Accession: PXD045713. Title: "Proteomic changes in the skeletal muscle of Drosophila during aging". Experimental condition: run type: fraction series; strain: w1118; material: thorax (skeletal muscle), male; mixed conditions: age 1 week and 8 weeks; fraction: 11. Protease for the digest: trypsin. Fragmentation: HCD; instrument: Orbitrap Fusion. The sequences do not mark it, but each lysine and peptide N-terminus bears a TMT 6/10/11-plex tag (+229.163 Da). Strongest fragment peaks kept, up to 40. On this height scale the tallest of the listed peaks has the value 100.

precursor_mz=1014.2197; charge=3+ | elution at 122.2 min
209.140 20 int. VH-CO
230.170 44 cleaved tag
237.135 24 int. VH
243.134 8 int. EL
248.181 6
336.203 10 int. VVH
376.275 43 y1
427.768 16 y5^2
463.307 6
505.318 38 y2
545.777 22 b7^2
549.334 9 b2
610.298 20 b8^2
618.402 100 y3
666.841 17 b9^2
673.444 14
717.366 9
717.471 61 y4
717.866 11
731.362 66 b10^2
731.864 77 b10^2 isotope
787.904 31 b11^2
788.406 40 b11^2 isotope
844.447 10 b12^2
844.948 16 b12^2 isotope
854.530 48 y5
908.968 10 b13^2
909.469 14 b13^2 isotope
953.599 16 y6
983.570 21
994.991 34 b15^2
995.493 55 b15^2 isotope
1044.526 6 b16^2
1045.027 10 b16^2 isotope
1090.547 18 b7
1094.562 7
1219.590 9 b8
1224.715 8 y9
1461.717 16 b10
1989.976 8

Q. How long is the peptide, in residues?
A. Residues: 22.

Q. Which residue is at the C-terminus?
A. K (lysine).

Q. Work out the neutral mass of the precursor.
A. 3039.637 Da, calculated as (m/z − 1.00728) × 3.

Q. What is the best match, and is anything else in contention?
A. YRPQNSDELELLEGDVVHVLEK
Confidence in the match: 99%